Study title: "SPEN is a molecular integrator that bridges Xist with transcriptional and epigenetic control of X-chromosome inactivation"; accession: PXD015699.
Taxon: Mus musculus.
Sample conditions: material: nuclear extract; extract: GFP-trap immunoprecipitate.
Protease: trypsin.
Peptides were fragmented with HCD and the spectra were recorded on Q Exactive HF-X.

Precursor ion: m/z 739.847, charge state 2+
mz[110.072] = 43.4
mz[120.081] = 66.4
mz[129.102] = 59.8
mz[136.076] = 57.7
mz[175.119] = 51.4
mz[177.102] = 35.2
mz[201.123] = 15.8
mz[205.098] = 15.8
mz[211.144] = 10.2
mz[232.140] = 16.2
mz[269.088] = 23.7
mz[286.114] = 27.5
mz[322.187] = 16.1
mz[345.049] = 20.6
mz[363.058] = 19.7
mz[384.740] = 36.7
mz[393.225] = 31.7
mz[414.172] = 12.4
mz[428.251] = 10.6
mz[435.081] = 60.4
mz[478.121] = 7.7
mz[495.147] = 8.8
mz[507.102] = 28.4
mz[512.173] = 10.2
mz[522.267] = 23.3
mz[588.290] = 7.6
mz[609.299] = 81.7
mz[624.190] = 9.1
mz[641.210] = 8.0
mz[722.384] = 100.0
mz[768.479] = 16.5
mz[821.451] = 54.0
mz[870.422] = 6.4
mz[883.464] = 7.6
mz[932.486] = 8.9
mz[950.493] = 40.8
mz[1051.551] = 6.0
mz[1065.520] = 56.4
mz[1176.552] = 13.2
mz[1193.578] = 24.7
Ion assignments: {"y1": 175.119, "y2": 322.187, "y3": 393.225, "y4": 522.267, "y5": 609.299, "y6": 722.384, "y7": 821.451, "y8": 950.493, "y9": 1065.520, "y10": 1193.578, "b3": 286.114, "b4": 414.172, "y8-H2O": 932.486, "y10-NH3": 1176.552, "y10-H2O 2+": 588.290, "b3-NH3": 269.088, "b5-NH3": 512.173, "b6-NH3": 641.210, "int LS": 201.123, "imm. F": 120.081}
Putative IDs:
1. NGNQDEVLSEAFR 0.99
Molecular formula: C61H95N19O24; Monoisotopic mass: 1477.6797 Da; Matched intensity: 59%; Cleavages seen: 10 of 12; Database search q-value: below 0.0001; Taxon: Mus musculus; Measured neutral mass: 1477.679 Da; Stretches of unproven order: N1-N3